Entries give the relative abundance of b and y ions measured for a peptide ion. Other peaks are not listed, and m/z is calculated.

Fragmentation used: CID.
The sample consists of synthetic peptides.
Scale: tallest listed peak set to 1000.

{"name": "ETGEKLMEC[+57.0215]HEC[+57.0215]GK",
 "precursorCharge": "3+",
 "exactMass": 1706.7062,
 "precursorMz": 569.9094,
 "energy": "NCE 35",
 "peak_list": [[204.134, 51, "y(2)"], [231.098, 47, "b(2)"], [247.107, 8, "y(4)(2+)"], [273.132, 5, "b(5)(2+)"], [288.119, 14, "b(3)"], [315.637, 151, "y(5)(2+)"], [329.674, 25, "b(6)(2+)"], [364.165, 174, "y(3)"], [395.652, 1000, "y(6)(2+)"], [417.162, 12, "b(4)"], [459.715, 37, "b(8)(2+)"], [460.173, 138, "y(7)(2+)"], [493.208, 415, "y(4)"], [525.694, 344, "y(8)(2+)"], [539.731, 96, "b(9)(2+)"], [545.257, 107, "b(5)"], [582.236, 313, "y(9)(2+)"], [608.260, 44, "b(10)(2+)"], [630.266, 203, "y(5)"], [646.283, 428, "y(10)(2+)"], [658.341, 28, "b(6)"], [672.782, 88, "b(11)(2+)"], [739.315, 804, "y(12)(2+)"], [781.308, 241, "b(13)(2+)"], [789.839, 106, "y(13)(2+)"], [790.297, 269, "y(6)"], [918.424, 117, "b(8)"], [919.340, 56, "y(7)"], [1050.380, 16, "y(8)"], [1163.464, 12, "y(9)"]]}

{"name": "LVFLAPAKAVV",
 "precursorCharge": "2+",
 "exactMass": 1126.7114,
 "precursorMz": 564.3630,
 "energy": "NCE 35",
 "peak_list": [[213.160, 48, "b(2)"], [217.155, 17, "y(2)"], [288.192, 5, "y(3)"], [292.692, 1, "y(6)(2+)"], [328.211, 3, "y(7)(2+)"], [360.228, 90, "b(3)"], [384.753, 1, "y(8)(2+)"], [416.287, 9, "y(4)"], [420.771, 12, "b(8)(2+)"], [456.289, 337, "b(9)(2+)"], [458.287, 99, "y(9)(2+)"], [473.312, 106, "b(4)"], [487.324, 5, "y(5)"], [505.823, 1000, "b(10)(2+)"], [507.821, 4, "y(10)(2+)"], [544.349, 429, "b(5)"], [584.377, 508, "y(6)"], [641.402, 4, "b(6)"], [655.414, 233, "y(7)"], [712.439, 11, "b(7)"], [768.498, 70, "y(8)"], [840.534, 15, "b(8)"], [911.571, 406, "b(9)"], [915.566, 149, "y(9)"], [1010.640, 219, "b(10)"], [1014.635, 1, "y(10)"]]}

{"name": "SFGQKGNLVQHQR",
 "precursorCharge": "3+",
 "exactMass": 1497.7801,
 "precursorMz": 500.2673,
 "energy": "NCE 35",
 "peak_list": [[152.092, 1, "y(2)(2+)"], [175.119, 27, "y(1)"], [220.622, 19, "y(3)(2+)"], [235.108, 101, "b(2)"], [274.645, 6, "b(5)(2+)"], [284.651, 10, "y(4)(2+)"], [292.129, 14, "b(3)"], [303.156, 79, "b(6)(2+)"], [303.178, 79, "y(2)"], [334.185, 40, "y(5)(2+)"], [360.177, 14, "b(7)(2+)"], [390.727, 17, "y(6)(2+)"], [416.719, 78, "b(8)(2+)"], [420.188, 30, "b(4)"], [440.236, 232, "y(3)"], [447.749, 18, "y(7)(2+)"], [466.253, 38, "b(9)(2+)"], [476.260, 97, "y(8)(2+)"], [530.283, 9, "b(10)(2+)"], [540.307, 89, "y(9)(2+)"], [548.283, 21, "b(5)"], [568.295, 584, "y(4)"], [598.812, 55, "b(11)(2+)"], [604.336, 43, "y(10)(2+)"], [605.304, 7, "b(6)"], [632.847, 1000, "y(11)(2+)"], [662.841, 37, "b(12)(2+)"], [667.363, 87, "y(5)"], [706.381, 39, "y(12)(2+)"], [719.347, 59, "b(7)"], [780.448, 13, "y(6)"], [832.431, 221, "b(8)"], [894.490, 4, "y(7)"], [931.500, 32, "b(9)"], [951.512, 14, "y(8)"], [1059.558, 16, "b(10)"], [1196.617, 1, "b(11)"]]}

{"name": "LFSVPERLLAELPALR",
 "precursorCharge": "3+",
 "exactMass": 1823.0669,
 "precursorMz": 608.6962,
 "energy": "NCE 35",
 "peak_list": [[175.119, 1, "y(1)"], [228.650, 17, "y(4)(2+)"], [261.160, 78, "b(2)"], [285.192, 4, "y(5)(2+)"], [288.203, 1, "y(2)"], [348.192, 21, "b(3)"], [349.713, 5, "y(6)(2+)"], [359.240, 8, "y(3)"], [385.232, 12, "y(7)(2+)"], [441.774, 5, "y(8)(2+)"], [447.260, 36, "b(4)"], [456.293, 326, "y(4)"], [471.774, 9, "b(8)(2+)"], [498.316, 3, "y(9)(2+)"], [528.316, 82, "b(9)(2+)"], [544.313, 5, "b(5)"], [563.835, 58, "b(10)(2+)"], [569.377, 59, "y(5)"], [576.367, 11, "y(10)(2+)"], [628.356, 129, "b(11)(2+)"], [640.888, 6, "y(11)(2+)"], [673.356, 3, "b(6)"], [689.414, 1000, "y(12)(2+)"], [698.420, 73, "y(6)"], [733.424, 5, "b(13)(2+)"], [738.948, 67, "y(13)(2+)"], [769.457, 112, "y(7)"], [782.464, 962, "y(14)(2+)"], [825.485, 3, "b(15)(2+)"], [829.457, 5, "b(7)"], [855.999, 39, "y(15)(2+)"], [882.541, 5, "y(8)"], [942.541, 10, "b(8)"], [995.625, 4, "y(9)"], [1055.625, 13, "b(9)"], [1126.662, 7, "b(10)"], [1255.704, 9, "b(11)"], [1368.789, 5, "b(12)"]]}

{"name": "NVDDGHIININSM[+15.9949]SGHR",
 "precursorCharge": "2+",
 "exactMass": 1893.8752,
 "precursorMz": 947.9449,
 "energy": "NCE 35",
 "peak_list": [[312.178, 19, "y(2)"], [329.146, 6, "b(3)"], [369.199, 37, "y(3)"], [444.173, 19, "b(4)"], [456.231, 78, "y(4)"], [459.217, 5, "y(8)(2+)"], [501.194, 20, "b(5)"], [516.238, 9, "y(9)(2+)"], [546.278, 5, "b(10)(2+)"], [603.267, 78, "y(5)"], [603.299, 78, "b(11)(2+)"], [629.322, 16, "y(11)(2+)"], [638.253, 392, "b(6)"], [646.815, 3, "b(12)(2+)"], [690.299, 124, "y(6)"], [697.852, 118, "y(12)(2+)"], [720.333, 9, "b(13)(2+)"], [726.362, 792, "y(13)(2+)"], [751.337, 762, "b(7)"], [783.876, 562, "y(14)(2+)"], [792.360, 12, "b(15)(2+)"], [804.342, 466, "y(7)"], [841.389, 344, "y(15)(2+)"], [860.889, 17, "b(16)(2+)"], [864.421, 650, "b(8)"], [890.923, 106, "y(16)(2+)"], [917.426, 357, "y(8)"], [978.464, 165, "b(9)"], [1031.469, 869, "y(9)"], [1091.548, 337, "b(10)"], [1144.553, 1000, "y(10)"], [1205.591, 102, "b(11)"], [1257.637, 425, "y(11)"], [1292.623, 44, "b(12)"], [1394.696, 37, "y(12)"], [1439.658, 28, "b(13)"], [1451.717, 55, "y(13)"], [1526.690, 15, "b(14)"], [1566.744, 20, "y(14)"], [1583.712, 14, "b(15)"], [1681.771, 22, "y(15)"], [1720.771, 81, "b(16)"], [1780.839, 1, "y(16)"]]}

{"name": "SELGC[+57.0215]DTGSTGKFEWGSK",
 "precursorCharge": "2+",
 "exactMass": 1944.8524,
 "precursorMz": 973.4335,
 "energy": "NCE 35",
 "peak_list": [[291.166, 38, "y(3)"], [387.187, 38, "b(4)"], [477.246, 278, "y(4)"], [520.264, 16, "y(9)(2+)"], [547.218, 60, "b(5)"], [592.291, 33, "y(11)(2+)"], [597.259, 13, "b(12)(2+)"], [606.288, 113, "y(5)"], [662.245, 159, "b(6)"], [700.328, 102, "y(13)(2+)"], [735.314, 82, "b(14)(2+)"], [753.357, 387, "y(6)"], [763.293, 58, "b(7)"], [780.343, 139, "y(14)(2+)"], [808.854, 516, "y(15)(2+)"], [820.314, 69, "b(8)"], [856.865, 162, "b(16)(2+)"], [865.396, 1000, "y(16)(2+)"], [881.452, 117, "y(7)"], [900.381, 142, "b(17)(2+)"], [907.346, 85, "b(9)"], [929.917, 286, "y(17)(2+)"], [938.473, 349, "y(8)"], [1008.394, 177, "b(10)"], [1039.521, 229, "y(9)"], [1065.415, 48, "b(11)"], [1126.553, 165, "y(10)"], [1183.574, 421, "y(11)"], [1193.510, 115, "b(12)"], [1284.622, 807, "y(12)"], [1340.579, 132, "b(13)"], [1399.649, 287, "y(13)"], [1469.621, 422, "b(14)"], [1559.679, 63, "y(14)"], [1616.701, 166, "y(15)"], [1655.701, 210, "b(15)"], [1712.722, 70, "b(16)"], [1729.785, 24, "y(16)"]]}

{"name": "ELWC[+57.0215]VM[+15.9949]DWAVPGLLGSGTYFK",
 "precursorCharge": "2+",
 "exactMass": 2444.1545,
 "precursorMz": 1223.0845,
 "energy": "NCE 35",
 "peak_list": [[429.213, 2, "b(3)"], [457.245, 5, "y(3)"], [558.292, 6, "y(4)"], [570.308, 1, "y(11)(2+)"], [589.244, 4, "b(4)"], [615.314, 7, "y(5)"], [655.361, 1, "y(13)(2+)"], [688.312, 10, "b(5)"], [702.346, 9, "y(6)"], [748.401, 3, "y(14)(2+)"], [759.367, 49, "y(7)"], [835.348, 8, "b(6)"], [872.451, 40, "y(8)"], [879.432, 9, "y(16)(2+)"], [950.375, 11, "b(7)"], [985.535, 10, "y(9)"], [1042.557, 16, "y(10)"], [1102.021, 8, "y(19)(2+)"], [1136.454, 48, "b(8)"], [1139.609, 1000, "y(11)"], [1158.563, 6, "y(20)(2+)"], [1207.491, 64, "b(9)"], [1238.678, 92, "y(12)"], [1306.559, 330, "b(10)"], [1309.715, 72, "y(13)"], [1403.612, 3, "b(11)"], [1495.794, 23, "y(14)"], [1573.718, 18, "b(13)"], [1610.821, 17, "y(15)"], [1686.802, 21, "b(14)"], [1743.823, 5, "b(15)"], [1757.857, 15, "y(16)"], [1830.855, 4, "b(16)"], [1856.925, 5, "y(17)"], [1887.877, 2, "b(17)"], [1988.924, 3, "b(18)"]]}

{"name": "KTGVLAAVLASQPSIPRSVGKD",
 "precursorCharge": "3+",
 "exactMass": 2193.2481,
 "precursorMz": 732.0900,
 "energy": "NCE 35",
 "peak_list": [[230.150, 8, "b(2)"], [250.166, 1, "b(5)(2+)"], [253.134, 1, "y(5)(2+)"], [262.140, 5, "y(2)"], [287.171, 12, "b(3)"], [319.161, 20, "y(3)"], [321.203, 4, "b(7)(2+)"], [331.185, 1, "y(6)(2+)"], [370.737, 16, "b(8)(2+)"], [379.711, 35, "y(7)(2+)"], [386.240, 29, "b(4)"], [418.230, 23, "y(4)"], [427.279, 36, "b(9)(2+)"], [436.253, 17, "y(8)(2+)"], [462.797, 46, "b(10)(2+)"], [479.769, 6, "y(9)(2+)"], [499.324, 50, "b(5)"], [505.262, 26, "y(5)"], [506.314, 41, "b(11)(2+)"], [528.296, 286, "y(10)(2+)"], [570.343, 83, "b(12)(2+)"], [570.361, 83, "b(6)"], [592.325, 14, "y(11)(2+)"], [618.869, 23, "b(13)(2+)"], [635.841, 76, "y(12)(2+)"], [641.398, 81, "b(7)"], [661.363, 21, "y(6)"], [662.385, 30, "b(14)(2+)"], [671.360, 80, "y(13)(2+)"], [740.466, 182, "b(8)"], [758.416, 368, "y(7)"], [767.454, 7, "b(16)(2+)"], [777.436, 72, "y(15)(2+)"], [812.954, 60, "y(16)(2+)"], [845.504, 23, "b(17)(2+)"], [848.473, 151, "y(17)(2+)"], [853.551, 160, "b(9)"], [871.500, 44, "y(8)"], [889.020, 12, "b(18)(2+)"], [905.015, 226, "y(18)(2+)"], [924.588, 166, "b(10)"], [938.554, 34, "b(19)(2+)"], [954.549, 25, "y(19)(2+)"], [958.532, 86, "y(9)"], [967.065, 43, "b(20)(2+)"], [983.060, 355, "y(20)(2+)"], [1011.620, 71, "b(11)"], [1031.113, 11, "b(21)(2+)"], [1033.584, 1000, "y(21)(2+)"], [1055.584, 804, "y(10)"], [1139.678, 156, "b(12)"], [1183.643, 18, "y(11)"], [1236.731, 10, "b(13)"], [1270.675, 43, "y(12)"], [1323.763, 6, "b(14)"], [1341.712, 17, "y(13)"], [1436.847, 14, "b(15)"], [1454.796, 7, "y(14)"], [1553.865, 3, "y(15)"], [1624.902, 1, "y(16)"], [1695.939, 1, "y(17)"]]}

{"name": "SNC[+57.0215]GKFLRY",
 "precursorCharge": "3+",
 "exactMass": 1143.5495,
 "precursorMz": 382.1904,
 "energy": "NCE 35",
 "peak_list": [[182.081, 55, "y(1)"], [202.082, 160, "b(2)"], [226.137, 27, "y(3)(2+)"], [274.118, 48, "b(5)(2+)"], [299.671, 208, "y(4)(2+)"], [338.182, 158, "y(2)"], [347.652, 33, "b(6)(2+)"], [362.113, 46, "b(3)"], [363.719, 49, "y(5)(2+)"], [392.229, 263, "y(6)(2+)"], [404.195, 8, "b(7)(2+)"], [419.134, 18, "b(4)"], [451.266, 258, "y(3)"], [472.245, 1000, "y(7)(2+)"], [482.245, 72, "b(8)(2+)"], [529.266, 334, "y(8)(2+)"], [547.229, 31, "b(5)"], [598.335, 216, "y(4)"], [694.298, 4, "b(6)"], [726.430, 1, "y(5)"], [783.451, 1, "y(6)"], [943.482, 1, "y(7)"]]}

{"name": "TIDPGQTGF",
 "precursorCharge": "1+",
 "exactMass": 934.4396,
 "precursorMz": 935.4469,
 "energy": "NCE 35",
 "peak_list": [[330.166, 1, "b(3)"], [427.219, 3, "b(4)"], [452.214, 14, "y(4)"], [509.235, 13, "y(5)"], [606.288, 1000, "y(6)"], [612.299, 155, "b(6)"], [713.346, 235, "b(7)"], [721.315, 458, "y(7)"], [770.368, 113, "b(8)"], [834.399, 2, "y(8)"]]}

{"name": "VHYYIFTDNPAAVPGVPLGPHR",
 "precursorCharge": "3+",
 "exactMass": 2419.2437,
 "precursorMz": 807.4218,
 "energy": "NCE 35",
 "peak_list": [[237.135, 15, "b(2)"], [290.172, 5, "y(5)(2+)"], [312.178, 3, "y(2)"], [338.676, 42, "b(5)(2+)"], [338.698, 42, "y(6)(2+)"], [388.232, 16, "y(7)(2+)"], [400.198, 39, "b(3)"], [409.231, 17, "y(3)"], [412.211, 10, "b(6)(2+)"], [416.743, 14, "y(8)(2+)"], [465.269, 182, "y(9)(2+)"], [466.252, 80, "y(4)"], [520.248, 7, "b(8)(2+)"], [550.322, 21, "y(11)(2+)"], [563.261, 34, "b(4)"], [577.269, 39, "b(9)(2+)"], [579.336, 32, "y(5)"], [625.796, 76, "b(10)(2+)"], [634.367, 51, "y(13)(2+)"], [661.314, 71, "b(11)(2+)"], [676.345, 348, "b(5)"], [676.389, 348, "y(6)"], [691.389, 65, "y(14)(2+)"], [696.833, 250, "b(12)(2+)"], [746.367, 320, "b(13)(2+)"], [748.902, 34, "y(15)(2+)"], [775.457, 142, "y(7)"], [794.893, 43, "b(14)(2+)"], [799.426, 123, "y(16)(2+)"], [823.404, 50, "b(15)(2+)"], [823.414, 50, "b(6)"], [832.479, 43, "y(8)"], [872.938, 177, "b(16)(2+)"], [872.960, 177, "y(17)(2+)"], [921.465, 23, "b(17)(2+)"], [924.461, 28, "b(7)"], [929.502, 1000, "y(18)(2+)"], [929.532, 1000, "y(9)"], [1011.034, 111, "y(19)(2+)"], [1028.600, 90, "y(10)"], [1039.488, 71, "b(8)"], [1055.044, 27, "b(20)(2+)"], [1092.565, 393, "y(20)(2+)"], [1099.637, 39, "y(11)"], [1123.573, 22, "b(21)(2+)"], [1153.531, 66, "b(9)"], [1161.095, 15, "y(21)(2+)"], [1170.674, 19, "y(12)"], [1250.584, 15, "b(10)"], [1267.727, 14, "y(13)"], [1321.621, 19, "b(11)"], [1381.770, 8, "y(14)"], [1392.658, 49, "b(12)"], [1491.727, 130, "b(13)"], [1496.797, 4, "y(15)"], [1645.801, 2, "b(15)"]]}

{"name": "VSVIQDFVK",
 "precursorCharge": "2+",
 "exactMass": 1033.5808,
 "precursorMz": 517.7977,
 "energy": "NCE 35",
 "peak_list": [[147.113, 10, "y(1)"], [187.108, 185, "b(2)"], [246.181, 34, "y(2)"], [286.176, 101, "b(3)"], [375.213, 19, "y(6)(2+)"], [393.250, 70, "y(3)"], [399.260, 153, "b(4)"], [424.747, 399, "y(7)(2+)"], [468.263, 62, "y(8)(2+)"], [527.319, 28, "b(5)"], [636.335, 728, "y(5)"], [642.346, 38, "b(6)"], [749.419, 1000, "y(6)"], [789.414, 37, "b(7)"], [848.488, 900, "y(7)"], [888.483, 107, "b(8)"], [935.520, 264, "y(8)"]]}